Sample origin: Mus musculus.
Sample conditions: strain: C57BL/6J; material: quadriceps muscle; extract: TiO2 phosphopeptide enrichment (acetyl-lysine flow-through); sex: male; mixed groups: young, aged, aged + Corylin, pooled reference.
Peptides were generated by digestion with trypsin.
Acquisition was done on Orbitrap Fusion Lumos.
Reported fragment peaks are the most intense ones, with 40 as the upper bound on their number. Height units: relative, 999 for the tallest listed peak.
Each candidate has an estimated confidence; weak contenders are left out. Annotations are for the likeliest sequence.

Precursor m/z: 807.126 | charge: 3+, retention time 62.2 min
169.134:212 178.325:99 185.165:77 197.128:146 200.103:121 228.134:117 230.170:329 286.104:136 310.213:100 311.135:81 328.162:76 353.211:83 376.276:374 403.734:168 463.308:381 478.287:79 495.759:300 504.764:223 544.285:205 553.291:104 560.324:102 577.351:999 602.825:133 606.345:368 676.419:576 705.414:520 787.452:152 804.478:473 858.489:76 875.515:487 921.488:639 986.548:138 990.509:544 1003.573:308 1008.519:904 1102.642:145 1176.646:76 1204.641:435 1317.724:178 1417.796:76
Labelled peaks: 169.134 int. PV-CO, 197.128 int. PV, 200.103 int. QA, 228.134 int. QV, 230.170 whole tag, 310.213 int. PVL, 328.162 int. QAQ, 376.276 y1, 463.308 y2, 478.287 b2, 560.324 y3-NH3, 577.351 y3, 606.345 b3, 676.419 y4, 705.414 b4, 787.452 y5-NH3, 804.478 y5, 858.489 y6-NH3, 875.515 y6, 921.488 b6, 986.548 y7-NH3, 990.509 b7-H2O, 1003.573 y7, 1008.519 b7, 1102.642 y8, 1176.646 a9, 1204.641 b9, 1317.724 b10
Match: [TMT6plex]-FTQVTDSPVLVQAQVNSK[TMT6plex] - 0.99
Theoretical neutral mass: 2418.3524 Da | Bond coverage: 14 of 17 | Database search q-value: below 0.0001 | From protein: Nebulin (Neb, A0A571BF58) | Protein positions: 497-514 | Species: Mus musculus | Observed mass: 2418.356 Da | Residues whose order the peaks leave open: F1-T2, T5-D6, P8-V9